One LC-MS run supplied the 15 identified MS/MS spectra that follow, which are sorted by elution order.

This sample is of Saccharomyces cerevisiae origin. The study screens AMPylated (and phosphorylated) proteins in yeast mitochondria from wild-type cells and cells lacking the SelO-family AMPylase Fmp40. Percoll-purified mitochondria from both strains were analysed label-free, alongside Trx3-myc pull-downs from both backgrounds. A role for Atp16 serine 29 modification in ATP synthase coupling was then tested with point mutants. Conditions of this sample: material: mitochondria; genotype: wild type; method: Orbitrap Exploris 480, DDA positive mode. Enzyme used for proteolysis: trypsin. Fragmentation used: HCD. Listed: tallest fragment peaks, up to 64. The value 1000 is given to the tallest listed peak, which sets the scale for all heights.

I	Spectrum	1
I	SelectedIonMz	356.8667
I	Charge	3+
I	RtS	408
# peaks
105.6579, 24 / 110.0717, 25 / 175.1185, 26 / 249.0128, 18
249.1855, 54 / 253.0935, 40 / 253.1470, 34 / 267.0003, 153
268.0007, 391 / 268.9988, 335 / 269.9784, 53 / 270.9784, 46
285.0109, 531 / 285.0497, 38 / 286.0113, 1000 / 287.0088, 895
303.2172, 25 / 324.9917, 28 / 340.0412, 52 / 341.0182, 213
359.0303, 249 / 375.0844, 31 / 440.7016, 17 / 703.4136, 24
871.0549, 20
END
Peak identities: {"y1": 175.1185, "y2": 303.2172, "y6": 703.4136, "b2": 253.0935, "immonium H": 110.0717}
Suggested sequence: DHIESAIKR 0.90
Mods: none
Backbone bonds with an ion: 4 of 8

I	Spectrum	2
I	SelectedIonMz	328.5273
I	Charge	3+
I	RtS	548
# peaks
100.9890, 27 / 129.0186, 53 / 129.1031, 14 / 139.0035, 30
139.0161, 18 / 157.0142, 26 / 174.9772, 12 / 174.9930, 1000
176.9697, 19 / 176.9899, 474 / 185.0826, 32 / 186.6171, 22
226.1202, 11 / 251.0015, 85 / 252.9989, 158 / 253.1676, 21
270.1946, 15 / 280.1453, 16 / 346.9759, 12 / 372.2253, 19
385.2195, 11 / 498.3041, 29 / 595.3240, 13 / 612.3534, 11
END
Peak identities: {"y3": 372.2253, "y3^2": 186.6171, "b2": 270.1946, "b4": 498.3041, "b5": 612.3534, "y1-H2O": 129.1031, "b2-NH3": 253.1676, "b5-NH3": 595.3240}
Suggested sequence: LRLDNPQK 0.90
Mods: none
Backbone bonds with an ion: 3 of 7

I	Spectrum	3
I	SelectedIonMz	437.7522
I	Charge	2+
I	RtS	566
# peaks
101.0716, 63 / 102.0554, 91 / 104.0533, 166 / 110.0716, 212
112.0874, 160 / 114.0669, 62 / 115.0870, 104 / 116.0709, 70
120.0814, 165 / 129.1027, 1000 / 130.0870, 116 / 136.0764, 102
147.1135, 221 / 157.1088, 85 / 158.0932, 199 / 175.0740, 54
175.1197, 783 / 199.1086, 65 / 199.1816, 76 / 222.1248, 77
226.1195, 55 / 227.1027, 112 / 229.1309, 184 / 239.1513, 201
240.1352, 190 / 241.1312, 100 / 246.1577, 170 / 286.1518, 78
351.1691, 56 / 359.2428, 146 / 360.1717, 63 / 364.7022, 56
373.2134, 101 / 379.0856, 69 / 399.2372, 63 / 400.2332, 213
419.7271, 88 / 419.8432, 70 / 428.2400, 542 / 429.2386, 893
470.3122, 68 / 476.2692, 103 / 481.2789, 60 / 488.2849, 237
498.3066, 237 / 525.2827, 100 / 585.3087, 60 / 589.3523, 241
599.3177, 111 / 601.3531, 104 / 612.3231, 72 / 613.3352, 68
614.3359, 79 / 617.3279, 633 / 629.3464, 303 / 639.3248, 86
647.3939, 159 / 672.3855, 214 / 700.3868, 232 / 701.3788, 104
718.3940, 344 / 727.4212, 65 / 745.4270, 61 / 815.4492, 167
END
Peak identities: {"y1": 175.1197, "y2": 246.1577, "y4": 476.2692, "y5": 589.3523, "y6": 718.3940, "b2": 286.1518, "b3": 399.2372, "b4": 498.3066, "b5": 629.3464, "b6": 700.3868, "y1-H2O": 157.1088, "y1-NH3": 158.0932, "y2-NH3": 229.1309, "y3-NH3": 360.1717, "b4-NH3": 481.2789, "b5-NH3": 612.3231, "a4": 470.3122, "a5": 601.3531, "a6": 672.3855, "prec-NH3^2": 429.2386, "immonium E": 102.0554, "immonium M": 104.0533, "immonium R-NH3": 112.0874}
Suggested sequence: RELVMAR 0.99
Mods: none
Backbone bonds with an ion: 6 of 6

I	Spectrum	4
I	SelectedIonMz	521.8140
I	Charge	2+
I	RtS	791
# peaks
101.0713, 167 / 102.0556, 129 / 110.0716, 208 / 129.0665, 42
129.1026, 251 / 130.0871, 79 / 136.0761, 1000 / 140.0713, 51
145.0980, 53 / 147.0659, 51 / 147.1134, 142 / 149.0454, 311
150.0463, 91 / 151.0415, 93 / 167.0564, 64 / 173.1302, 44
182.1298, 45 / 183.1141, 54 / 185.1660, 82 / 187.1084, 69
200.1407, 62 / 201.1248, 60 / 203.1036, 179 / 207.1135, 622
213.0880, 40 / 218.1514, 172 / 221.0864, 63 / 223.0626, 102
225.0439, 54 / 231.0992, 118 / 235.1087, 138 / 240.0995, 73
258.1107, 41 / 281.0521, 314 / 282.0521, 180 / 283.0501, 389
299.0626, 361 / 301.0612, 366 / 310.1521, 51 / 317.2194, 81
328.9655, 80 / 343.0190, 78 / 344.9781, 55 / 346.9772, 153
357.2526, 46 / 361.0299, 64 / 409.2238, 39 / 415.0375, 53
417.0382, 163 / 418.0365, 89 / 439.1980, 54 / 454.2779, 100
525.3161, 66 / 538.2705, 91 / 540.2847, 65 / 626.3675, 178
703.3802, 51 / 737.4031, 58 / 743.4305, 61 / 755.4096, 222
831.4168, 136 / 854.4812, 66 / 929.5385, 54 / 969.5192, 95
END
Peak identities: {"y1": 147.1134, "y3": 357.2526, "y6": 743.4305, "y8": 929.5385, "b2": 201.1248, "y1-H2O": 129.1026, "y1-NH3": 130.0871, "b2-H2O": 183.1141, "a2": 173.1302, "immonium E": 102.0556}
Suggested sequence: LSVEEKPIK 0.90
Mods: none
Backbone bonds with an ion: 5 of 8

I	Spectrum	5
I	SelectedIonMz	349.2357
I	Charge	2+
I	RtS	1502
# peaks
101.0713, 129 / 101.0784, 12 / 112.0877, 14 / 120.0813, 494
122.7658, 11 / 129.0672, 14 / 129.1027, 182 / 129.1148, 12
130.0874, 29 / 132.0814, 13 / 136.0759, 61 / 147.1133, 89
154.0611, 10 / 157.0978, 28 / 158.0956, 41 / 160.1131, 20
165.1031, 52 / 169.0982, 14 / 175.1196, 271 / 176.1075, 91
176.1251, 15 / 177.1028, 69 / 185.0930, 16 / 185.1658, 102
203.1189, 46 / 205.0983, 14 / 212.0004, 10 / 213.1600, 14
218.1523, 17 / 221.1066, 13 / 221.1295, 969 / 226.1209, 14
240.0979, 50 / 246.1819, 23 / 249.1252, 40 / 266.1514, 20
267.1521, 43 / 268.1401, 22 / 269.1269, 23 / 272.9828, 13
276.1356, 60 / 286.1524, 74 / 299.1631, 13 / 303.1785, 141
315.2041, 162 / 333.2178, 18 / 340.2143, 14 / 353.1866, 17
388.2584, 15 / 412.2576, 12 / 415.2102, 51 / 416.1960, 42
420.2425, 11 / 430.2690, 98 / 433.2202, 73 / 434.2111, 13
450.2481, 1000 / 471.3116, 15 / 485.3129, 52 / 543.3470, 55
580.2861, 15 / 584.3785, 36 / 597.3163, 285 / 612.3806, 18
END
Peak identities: {"y1": 147.1133, "y2": 218.1523, "y3": 315.2041, "y5": 485.3129, "y6": 584.3785, "b2": 213.1600, "y1-H2O": 129.1027, "y1-NH3": 130.0874, "a2": 185.1658}
Suggested sequence: LVGIPAK 0.90
Mods: none
Backbone bonds with an ion: 5 of 6

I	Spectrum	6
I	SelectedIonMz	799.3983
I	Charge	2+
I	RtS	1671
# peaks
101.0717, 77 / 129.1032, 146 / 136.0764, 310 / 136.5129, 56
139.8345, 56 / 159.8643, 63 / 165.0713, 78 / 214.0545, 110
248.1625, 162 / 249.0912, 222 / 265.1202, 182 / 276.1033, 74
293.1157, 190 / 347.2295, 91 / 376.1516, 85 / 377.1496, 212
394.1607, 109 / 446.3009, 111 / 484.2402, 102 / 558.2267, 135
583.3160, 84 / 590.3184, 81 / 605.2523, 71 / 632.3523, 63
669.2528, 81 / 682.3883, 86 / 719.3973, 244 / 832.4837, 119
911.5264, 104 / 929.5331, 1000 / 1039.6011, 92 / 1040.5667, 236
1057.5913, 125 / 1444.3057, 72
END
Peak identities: {"y2": 248.1625, "y3": 347.2295, "y4": 446.3009, "y6": 632.3523, "y7": 719.3973, "y8": 832.4837, "y9": 929.5331, "y10": 1057.5913, "b2": 293.1157, "b3": 394.1607, "b5": 669.2528, "y1-H2O": 129.1032, "y9-H2O": 911.5264, "y10-NH3": 1040.5667, "b3-H2O": 376.1516, "a2": 265.1202, "TM(+15.99) internal": 249.0912, "M(+15.99)Q internal": 276.1033, "TM(+15.99)Q internal": 377.1496, "PLSGE internal": 484.2402, "immonium Q": 101.0717, "immonium Y": 136.0764}
Suggested sequence: YETM(+15.99)QPLSGEVVTK 0.99
Mods: oxidation on M4
Backbone bonds with an ion: 10 of 13

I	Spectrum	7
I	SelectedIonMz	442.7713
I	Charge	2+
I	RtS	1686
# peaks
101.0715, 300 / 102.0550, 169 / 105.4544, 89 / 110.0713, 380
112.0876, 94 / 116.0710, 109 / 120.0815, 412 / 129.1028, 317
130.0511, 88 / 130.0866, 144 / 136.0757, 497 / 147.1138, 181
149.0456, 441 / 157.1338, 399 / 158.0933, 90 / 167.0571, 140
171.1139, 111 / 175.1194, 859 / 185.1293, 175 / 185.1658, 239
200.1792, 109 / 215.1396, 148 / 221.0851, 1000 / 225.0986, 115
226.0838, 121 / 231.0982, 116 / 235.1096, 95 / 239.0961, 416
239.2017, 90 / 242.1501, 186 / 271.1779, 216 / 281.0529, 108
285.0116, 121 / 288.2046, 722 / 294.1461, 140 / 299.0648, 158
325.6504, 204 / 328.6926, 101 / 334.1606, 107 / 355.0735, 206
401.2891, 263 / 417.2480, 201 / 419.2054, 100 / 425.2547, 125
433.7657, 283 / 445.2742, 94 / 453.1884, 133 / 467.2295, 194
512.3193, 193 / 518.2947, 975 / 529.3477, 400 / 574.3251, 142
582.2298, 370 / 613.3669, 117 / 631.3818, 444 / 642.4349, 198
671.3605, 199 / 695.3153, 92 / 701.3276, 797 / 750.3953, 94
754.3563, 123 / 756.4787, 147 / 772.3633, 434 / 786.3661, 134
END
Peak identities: {"y1": 175.1194, "y2": 288.2046, "y3": 401.2891, "y4": 529.3477, "y5": 642.4349, "y6": 756.4787, "y1-NH3": 158.0933, "y2-NH3": 271.1779, "y4-NH3": 512.3193, "b2-H2O": 225.0986, "b2-NH3": 226.0838, "b4-NH3": 467.2295, "a1": 101.0715, "prec-H2O^2": 433.7657, "immonium R-NH3": 112.0876}
Suggested sequence: QNLQIIR 0.99
Mods: none
Backbone bonds with an ion: 6 of 6

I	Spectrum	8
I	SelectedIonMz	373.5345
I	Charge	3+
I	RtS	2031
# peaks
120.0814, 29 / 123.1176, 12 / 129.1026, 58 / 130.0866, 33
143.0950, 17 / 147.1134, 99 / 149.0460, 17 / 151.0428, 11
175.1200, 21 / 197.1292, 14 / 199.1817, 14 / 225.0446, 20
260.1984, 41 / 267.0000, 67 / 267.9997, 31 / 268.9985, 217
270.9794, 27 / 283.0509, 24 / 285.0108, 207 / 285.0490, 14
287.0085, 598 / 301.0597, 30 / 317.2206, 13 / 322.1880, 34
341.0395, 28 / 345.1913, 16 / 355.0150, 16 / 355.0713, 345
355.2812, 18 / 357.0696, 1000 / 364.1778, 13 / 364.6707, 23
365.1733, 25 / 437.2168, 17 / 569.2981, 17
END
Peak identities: {"y1": 175.1200, "y2": 322.1880, "y3": 437.2168, "b5": 569.2981, "immonium F": 120.0814}
Suggested sequence: KPEVDLDFR 0.90
Mods: none
Backbone bonds with an ion: 4 of 8

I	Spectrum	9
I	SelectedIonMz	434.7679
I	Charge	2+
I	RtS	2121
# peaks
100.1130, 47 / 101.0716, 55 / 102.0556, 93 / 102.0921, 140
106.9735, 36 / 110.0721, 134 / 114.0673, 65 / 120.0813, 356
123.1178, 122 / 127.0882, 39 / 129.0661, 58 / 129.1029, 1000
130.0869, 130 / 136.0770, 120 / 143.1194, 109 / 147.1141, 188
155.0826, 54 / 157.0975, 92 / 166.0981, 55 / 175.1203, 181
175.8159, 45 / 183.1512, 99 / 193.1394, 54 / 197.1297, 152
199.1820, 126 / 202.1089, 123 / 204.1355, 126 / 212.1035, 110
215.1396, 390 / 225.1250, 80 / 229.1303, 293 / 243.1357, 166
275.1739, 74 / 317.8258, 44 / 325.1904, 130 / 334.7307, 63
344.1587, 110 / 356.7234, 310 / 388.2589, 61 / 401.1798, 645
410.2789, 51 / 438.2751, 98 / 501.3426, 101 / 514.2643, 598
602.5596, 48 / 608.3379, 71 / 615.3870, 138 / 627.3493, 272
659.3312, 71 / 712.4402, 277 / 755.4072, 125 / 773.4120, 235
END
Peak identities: {"y1": 147.1141, "y2": 275.1739, "y3": 388.2589, "y4": 501.3426, "y5": 615.3870, "y6": 712.4402, "y6^2": 356.7234, "b2": 157.0975, "y1-NH3": 130.0869, "a2": 129.1029, "PNL internal": 325.1904, "PNLL internal": 438.2751, "immonium Q": 101.0716}
Suggested sequence: GVPNLLQK 0.99
Mods: none
Backbone bonds with an ion: 6 of 7

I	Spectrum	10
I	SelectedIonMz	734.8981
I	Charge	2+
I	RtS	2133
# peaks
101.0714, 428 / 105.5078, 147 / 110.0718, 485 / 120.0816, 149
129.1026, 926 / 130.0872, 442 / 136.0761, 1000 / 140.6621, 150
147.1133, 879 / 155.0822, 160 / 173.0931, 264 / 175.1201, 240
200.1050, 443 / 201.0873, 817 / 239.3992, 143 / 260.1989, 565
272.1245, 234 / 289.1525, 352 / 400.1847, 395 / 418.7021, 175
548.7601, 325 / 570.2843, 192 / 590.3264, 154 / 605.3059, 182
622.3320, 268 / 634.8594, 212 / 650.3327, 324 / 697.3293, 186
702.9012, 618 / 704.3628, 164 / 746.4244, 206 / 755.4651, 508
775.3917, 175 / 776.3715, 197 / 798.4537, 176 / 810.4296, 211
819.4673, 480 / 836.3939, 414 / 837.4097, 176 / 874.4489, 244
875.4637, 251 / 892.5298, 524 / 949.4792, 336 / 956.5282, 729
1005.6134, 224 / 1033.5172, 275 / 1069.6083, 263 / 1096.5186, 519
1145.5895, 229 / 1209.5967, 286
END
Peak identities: {"y1": 147.1133, "y2": 260.1989, "y7": 819.4673, "y8": 956.5282, "y9": 1069.6083, "y11^2": 634.8594, "b2": 201.0873, "b3": 272.1245, "b4": 400.1847, "b6": 650.3327, "b8": 836.3939, "b8^2": 418.7021, "b9": 949.4792, "b10": 1096.5186, "b10^2": 548.7601, "b11": 1209.5967, "b11^2": 605.3059, "y1-H2O": 129.1026, "y1-NH3": 130.0872, "y7-CH4SO": 755.4651, "y8-CH4SO": 892.5298, "y9-CH4SO": 1005.6134, "y10-H2O^2": 590.3264, "a2": 173.0931, "a6": 622.3320, "prec-CH4SO^2": 702.9012, "AQ internal": 200.1050, "immonium Q": 101.0714, "immonium H": 110.0718}
Suggested sequence: AEAQLHGEIM(+15.99)LIK 0.99
Mods: oxidation on M10
Backbone bonds with an ion: 10 of 12

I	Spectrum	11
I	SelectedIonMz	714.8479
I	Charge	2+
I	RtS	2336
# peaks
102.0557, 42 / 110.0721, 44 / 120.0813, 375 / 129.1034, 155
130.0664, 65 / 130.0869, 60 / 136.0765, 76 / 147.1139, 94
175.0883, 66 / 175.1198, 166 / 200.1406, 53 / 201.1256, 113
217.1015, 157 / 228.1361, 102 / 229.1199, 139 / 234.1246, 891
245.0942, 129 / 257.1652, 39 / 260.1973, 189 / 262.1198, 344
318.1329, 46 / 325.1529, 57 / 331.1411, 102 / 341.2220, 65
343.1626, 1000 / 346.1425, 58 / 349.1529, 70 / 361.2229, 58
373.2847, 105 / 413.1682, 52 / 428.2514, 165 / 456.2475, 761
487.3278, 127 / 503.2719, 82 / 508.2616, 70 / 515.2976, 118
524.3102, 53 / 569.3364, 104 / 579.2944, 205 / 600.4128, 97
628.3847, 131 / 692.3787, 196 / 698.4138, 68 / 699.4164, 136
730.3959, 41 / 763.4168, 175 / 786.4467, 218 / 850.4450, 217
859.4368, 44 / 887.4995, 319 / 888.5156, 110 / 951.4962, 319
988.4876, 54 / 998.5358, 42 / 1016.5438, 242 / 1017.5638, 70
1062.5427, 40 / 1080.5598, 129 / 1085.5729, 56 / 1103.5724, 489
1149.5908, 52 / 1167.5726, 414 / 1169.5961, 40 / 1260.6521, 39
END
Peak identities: {"y1": 175.1198, "y3": 361.2229, "y4": 508.2616, "y5": 579.2944, "y6": 692.3787, "y7": 763.4168, "y8": 850.4450, "y9": 951.4962, "y11": 1167.5726, "b2": 262.1198, "b3": 349.1529, "y2-NH3": 257.1652, "y5-CH4SO": 515.2976, "y6-CH4SO": 628.3847, "y7-CH4SO": 699.4164, "y8-CH4SO": 786.4467, "y9-CH4SO": 887.4995, "y10-CH4SO": 1016.5438, "y11-CH4SO": 1103.5724, "b2-NH3": 245.0942, "b3-H2O": 331.1411, "a2": 234.1246, "SET internal": 318.1329, "immonium E": 102.0557, "immonium F": 120.0813}
Suggested sequence: NFSETSALAM(+15.99)SVR 0.99
Mods: oxidation on M10
Backbone bonds with an ion: 10 of 12

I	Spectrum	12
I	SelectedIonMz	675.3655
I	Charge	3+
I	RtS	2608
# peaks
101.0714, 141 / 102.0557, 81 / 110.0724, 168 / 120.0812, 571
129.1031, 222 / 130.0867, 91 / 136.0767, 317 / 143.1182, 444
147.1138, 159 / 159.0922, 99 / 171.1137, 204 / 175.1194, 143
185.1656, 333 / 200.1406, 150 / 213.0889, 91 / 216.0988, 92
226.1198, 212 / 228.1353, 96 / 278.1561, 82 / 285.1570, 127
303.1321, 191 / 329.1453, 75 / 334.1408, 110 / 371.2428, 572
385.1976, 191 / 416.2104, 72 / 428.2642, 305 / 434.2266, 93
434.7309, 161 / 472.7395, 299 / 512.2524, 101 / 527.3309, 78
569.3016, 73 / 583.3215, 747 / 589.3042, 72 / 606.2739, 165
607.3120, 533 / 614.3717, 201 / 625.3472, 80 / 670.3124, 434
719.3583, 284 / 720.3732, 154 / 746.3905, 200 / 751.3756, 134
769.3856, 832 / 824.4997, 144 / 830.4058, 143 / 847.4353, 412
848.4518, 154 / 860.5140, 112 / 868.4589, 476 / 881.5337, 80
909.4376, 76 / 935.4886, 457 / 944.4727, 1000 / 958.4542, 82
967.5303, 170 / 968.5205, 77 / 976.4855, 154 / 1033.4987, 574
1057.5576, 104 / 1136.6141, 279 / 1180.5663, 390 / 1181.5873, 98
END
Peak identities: {"y1": 147.1138, "y4": 434.2266, "y6": 606.2739, "y7": 719.3583, "y9": 944.4727, "y9^2": 472.7395, "y10": 1057.5576, "b7": 670.3124, "b8": 769.3856, "b8^2": 385.1976, "b9": 868.4589, "b9^2": 434.7309, "b10": 967.5303, "y1-H2O": 129.1031, "y1-NH3": 130.0867, "y2-H2O": 200.1406, "y4-H2O": 416.2104, "b8-H2O": 751.3756, "immonium Q": 101.0714, "immonium E": 102.0557, "immonium H": 110.0724}
Suggested sequence: THTSTAAVVVLPQIGDESAK 0.90
Mods: none
Backbone bonds with an ion: 9 of 19

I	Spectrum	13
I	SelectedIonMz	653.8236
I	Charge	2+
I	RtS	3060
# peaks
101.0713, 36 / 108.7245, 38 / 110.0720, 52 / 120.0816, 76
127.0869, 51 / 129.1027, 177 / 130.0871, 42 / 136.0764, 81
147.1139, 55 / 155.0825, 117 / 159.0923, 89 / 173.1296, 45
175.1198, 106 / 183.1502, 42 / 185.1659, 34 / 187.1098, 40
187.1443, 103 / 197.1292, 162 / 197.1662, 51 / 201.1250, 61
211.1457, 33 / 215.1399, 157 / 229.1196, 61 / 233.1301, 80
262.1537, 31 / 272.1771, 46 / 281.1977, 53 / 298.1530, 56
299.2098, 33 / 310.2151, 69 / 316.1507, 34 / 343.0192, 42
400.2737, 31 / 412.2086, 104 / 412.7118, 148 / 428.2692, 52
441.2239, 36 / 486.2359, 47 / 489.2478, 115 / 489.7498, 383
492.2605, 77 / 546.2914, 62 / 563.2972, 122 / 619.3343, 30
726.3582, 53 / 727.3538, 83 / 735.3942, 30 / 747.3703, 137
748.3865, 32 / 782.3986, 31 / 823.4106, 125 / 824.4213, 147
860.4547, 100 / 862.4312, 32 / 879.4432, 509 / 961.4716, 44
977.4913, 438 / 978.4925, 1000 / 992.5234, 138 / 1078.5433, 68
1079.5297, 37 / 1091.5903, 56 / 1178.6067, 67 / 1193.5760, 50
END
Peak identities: {"y1": 175.1198, "y2": 262.1537, "y6": 747.3703, "y7": 860.4547, "y9": 1078.5433, "b2": 229.1196, "b3": 316.1507, "a2": 201.1250}
Suggested sequence: LDSMINELESR 0.90
Mods: none
Backbone bonds with an ion: 6 of 10

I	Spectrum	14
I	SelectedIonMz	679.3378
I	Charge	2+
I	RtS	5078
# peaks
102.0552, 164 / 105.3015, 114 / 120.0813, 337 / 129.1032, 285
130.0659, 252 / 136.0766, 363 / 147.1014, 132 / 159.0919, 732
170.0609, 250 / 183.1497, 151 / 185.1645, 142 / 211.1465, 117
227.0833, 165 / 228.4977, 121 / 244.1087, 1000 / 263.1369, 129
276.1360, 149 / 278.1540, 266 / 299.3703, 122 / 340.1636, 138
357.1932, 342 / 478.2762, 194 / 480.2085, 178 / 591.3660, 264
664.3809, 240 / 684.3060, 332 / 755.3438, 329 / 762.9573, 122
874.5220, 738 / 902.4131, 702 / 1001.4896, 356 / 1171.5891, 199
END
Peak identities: {"y2": 278.1540, "y4": 480.2085, "y6": 684.3060, "y7": 755.3438, "y8": 902.4131, "y9": 1001.4896, "y11": 1171.5891, "b2": 244.1087, "b3": 357.1932, "y1-H2O": 129.1032, "FAG internal": 276.1360, "immonium F": 120.0813, "immonium W": 159.0919}
Suggested sequence: WGLVFAGFSDMK 0.99
Mods: none
Backbone bonds with an ion: 8 of 11

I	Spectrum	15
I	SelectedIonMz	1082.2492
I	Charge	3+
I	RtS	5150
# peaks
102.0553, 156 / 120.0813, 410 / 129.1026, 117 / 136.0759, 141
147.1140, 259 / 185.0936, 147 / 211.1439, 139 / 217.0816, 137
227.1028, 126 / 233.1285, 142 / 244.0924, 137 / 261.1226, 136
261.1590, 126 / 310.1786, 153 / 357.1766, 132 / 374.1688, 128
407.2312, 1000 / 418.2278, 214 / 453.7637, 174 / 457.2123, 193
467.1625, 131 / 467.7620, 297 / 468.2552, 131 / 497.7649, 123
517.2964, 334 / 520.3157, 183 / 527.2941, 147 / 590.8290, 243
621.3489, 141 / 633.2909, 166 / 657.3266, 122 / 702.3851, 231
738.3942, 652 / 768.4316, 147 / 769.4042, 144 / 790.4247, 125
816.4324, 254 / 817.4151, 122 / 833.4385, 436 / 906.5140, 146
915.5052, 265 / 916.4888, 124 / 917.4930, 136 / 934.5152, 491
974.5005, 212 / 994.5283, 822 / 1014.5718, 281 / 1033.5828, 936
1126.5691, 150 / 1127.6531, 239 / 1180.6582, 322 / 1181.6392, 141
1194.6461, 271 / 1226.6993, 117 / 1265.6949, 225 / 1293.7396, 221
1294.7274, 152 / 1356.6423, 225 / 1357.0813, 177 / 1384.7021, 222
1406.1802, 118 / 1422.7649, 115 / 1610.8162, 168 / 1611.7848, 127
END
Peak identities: {"y1": 147.1140, "y6": 702.3851, "y7": 816.4324, "y8": 915.5052, "y9": 1014.5718, "y10": 1127.6531, "y11": 1226.6993, "b2": 217.0816, "y1-H2O": 129.1026, "a1": 102.0553, "immonium F": 120.0813}
Suggested sequence: ESGIVSTGNTFVAGVGAGITEAVLVVNPMEVVK 0.90
Mods: none
Backbone bonds with an ion: 8 of 32